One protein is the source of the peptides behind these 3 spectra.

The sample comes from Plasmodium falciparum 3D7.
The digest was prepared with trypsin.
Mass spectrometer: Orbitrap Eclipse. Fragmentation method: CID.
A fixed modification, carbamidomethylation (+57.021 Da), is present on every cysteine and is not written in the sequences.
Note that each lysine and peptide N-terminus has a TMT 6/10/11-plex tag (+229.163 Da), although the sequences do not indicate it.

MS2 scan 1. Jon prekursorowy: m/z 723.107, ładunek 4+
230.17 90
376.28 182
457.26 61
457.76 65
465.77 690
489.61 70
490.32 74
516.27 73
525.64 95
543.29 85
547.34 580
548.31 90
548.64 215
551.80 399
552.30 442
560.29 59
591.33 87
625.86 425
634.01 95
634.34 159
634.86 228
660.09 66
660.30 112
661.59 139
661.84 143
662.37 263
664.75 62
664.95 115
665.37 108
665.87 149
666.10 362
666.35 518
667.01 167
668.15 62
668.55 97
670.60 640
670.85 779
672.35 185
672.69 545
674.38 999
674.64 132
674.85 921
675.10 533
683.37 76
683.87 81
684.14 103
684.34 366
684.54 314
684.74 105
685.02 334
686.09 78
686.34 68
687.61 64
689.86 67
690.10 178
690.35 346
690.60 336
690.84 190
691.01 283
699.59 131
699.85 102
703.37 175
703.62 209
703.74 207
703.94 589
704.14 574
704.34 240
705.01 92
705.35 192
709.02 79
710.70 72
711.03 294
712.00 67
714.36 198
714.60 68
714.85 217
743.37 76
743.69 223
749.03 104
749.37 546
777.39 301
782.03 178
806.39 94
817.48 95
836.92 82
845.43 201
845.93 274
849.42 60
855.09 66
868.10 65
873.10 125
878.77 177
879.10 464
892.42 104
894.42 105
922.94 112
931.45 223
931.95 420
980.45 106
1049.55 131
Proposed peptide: KNNDGDNKS[Phospho]QEDDDGNK 99%
Labelled peaks: 230.17 intact tag, 376.28 y1, 457.26 b4-17^2+, 457.76 b4-17^2+ 13C, 465.77 b4^2+, 490.32 y2, 543.29 b6-17^2+, 547.34 y3, 551.80 b6^2+, 552.30 b6^2+ 13C, 662.37 y4, 705.01 b12^3+, 705.35 b12^3+ 13C, 777.39 y5, 845.43 y11-98^2+, 845.93 y11-98^2+ 13C, 892.42 y6, 894.42 y11^2+, 931.45 y13-98^2+, 931.95 y13-98^2+ 13C, 980.45 y13^2+

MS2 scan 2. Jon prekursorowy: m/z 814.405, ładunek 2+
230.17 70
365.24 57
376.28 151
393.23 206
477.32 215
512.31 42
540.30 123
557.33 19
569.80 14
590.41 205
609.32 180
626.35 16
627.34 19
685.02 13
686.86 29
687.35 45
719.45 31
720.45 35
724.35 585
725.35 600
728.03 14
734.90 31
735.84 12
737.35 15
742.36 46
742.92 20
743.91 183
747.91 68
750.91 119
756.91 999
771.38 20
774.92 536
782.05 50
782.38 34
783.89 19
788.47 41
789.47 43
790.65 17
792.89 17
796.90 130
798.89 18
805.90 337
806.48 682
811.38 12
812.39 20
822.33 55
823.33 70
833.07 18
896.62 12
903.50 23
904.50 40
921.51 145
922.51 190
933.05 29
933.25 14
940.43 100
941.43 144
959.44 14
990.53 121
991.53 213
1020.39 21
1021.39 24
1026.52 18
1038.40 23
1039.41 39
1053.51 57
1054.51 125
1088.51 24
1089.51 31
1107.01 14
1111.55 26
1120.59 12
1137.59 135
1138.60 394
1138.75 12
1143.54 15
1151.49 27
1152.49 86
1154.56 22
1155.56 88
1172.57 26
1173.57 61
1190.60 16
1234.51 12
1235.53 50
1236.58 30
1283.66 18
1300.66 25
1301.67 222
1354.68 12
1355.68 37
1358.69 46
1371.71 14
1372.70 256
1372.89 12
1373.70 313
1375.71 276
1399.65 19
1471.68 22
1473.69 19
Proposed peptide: YFS[Phospho]DSEITK 99%
Labelled peaks: 230.17 intact tag, 365.24 a1, 376.28 y1, 393.23 b1, 477.32 y2, 512.31 a2, 540.30 b2, 590.41 y3, 609.32 b3-98, 719.45 y4, 724.35 b4-98, 788.47 y5-18, 806.48 y5, 811.38 b5-98, 822.33 b4, 903.50 y6-18, 921.51 y6, 940.43 b6-98, 990.53 y7-98, 1020.39 b6-18, 1021.39 b6-18 13C, 1038.40 b6, 1053.51 b7-98, 1088.51 y7, 1089.51 y7 13C, 1137.59 y8-98, 1151.49 b7, 1154.56 b8-98, 1234.51 b8-18

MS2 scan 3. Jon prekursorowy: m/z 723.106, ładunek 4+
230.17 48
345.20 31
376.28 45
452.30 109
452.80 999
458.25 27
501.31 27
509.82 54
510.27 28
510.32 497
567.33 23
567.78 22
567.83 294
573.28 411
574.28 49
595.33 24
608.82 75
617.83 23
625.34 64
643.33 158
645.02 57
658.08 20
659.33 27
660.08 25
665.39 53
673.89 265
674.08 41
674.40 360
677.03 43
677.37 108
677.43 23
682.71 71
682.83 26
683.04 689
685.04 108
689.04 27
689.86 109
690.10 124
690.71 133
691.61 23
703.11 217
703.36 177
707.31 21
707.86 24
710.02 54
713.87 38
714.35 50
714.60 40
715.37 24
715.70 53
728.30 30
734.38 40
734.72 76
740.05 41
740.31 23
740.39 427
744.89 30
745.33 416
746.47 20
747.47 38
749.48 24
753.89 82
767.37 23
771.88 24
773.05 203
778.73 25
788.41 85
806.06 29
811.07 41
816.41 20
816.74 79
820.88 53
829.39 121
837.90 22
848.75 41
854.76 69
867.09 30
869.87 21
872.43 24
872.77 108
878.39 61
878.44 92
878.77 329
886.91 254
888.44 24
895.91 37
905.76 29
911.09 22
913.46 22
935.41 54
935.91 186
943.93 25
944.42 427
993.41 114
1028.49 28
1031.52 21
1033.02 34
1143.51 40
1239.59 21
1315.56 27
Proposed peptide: NNDGDNKS[Phospho]QEDDDGNKK 99%
Labelled peaks: 230.17 intact tag, 376.28 y1, 452.80 y4^2+, 458.25 b2, 501.31 y5-18^2+, 510.32 y5^2+, 567.83 y6^2+, 573.28 b3, 608.82 b7^2+, 625.34 y7^2+, 643.33 b8-98^2+, 689.86 y8^2+, 715.70 y12^3+, 728.30 b5-17, 744.89 y9-18^2+, 745.33 b5, 753.89 y9^2+, 771.88 b10-98^2+, 773.05 y14^3+, 788.41 y10-98^2+, 829.39 b11-98^2+, 869.87 b11-17^2+, 886.91 b12-98^2+, 944.42 b13-98^2+, 993.41 b13^2+

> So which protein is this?
Protein PFC0760c (PFC0760c, O77384).